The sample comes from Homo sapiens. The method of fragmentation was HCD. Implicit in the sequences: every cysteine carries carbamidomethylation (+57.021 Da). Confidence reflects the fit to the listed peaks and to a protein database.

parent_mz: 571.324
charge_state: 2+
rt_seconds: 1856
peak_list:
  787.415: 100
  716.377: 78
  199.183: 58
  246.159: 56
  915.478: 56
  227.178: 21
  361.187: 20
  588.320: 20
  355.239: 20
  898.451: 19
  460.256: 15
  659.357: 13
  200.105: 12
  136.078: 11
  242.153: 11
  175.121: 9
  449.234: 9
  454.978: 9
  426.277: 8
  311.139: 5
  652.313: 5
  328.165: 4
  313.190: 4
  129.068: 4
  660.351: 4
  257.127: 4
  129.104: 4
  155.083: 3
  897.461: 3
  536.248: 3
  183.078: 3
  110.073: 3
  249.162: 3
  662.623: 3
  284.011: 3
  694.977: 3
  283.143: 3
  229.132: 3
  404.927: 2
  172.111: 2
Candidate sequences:
* LLQAGAQVDAR (0.99)
Modifications: none | Chemical formula: C48H84N16O16 | Calculated monoisotopic mass: 1140.6251 Da | Matched intensity: 89% | Backbone bonds with an ion: 9 of 10 | Protein's organism: Homo sapiens | Neutral mass: 1140.633 Da | Order not shown by the fragments: none
Ion assignments:
129.068	internal AG
172.111	internal QA-CO
175.121	y1
199.183	a2
200.105	internal QA
227.178	b2
229.132	y2-NH3
242.153	internal LQ
246.159	y2
257.127	internal QAG
313.190	internal LQA
328.165	internal QAGA
355.239	b3
361.187	y3
426.277	b4
449.234	y9-H2O 2+
460.256	y4
588.320	y5
659.357	y6
716.377	y7
787.415	y8
897.461	y9-H2O
898.451	y9-NH3
915.478	y9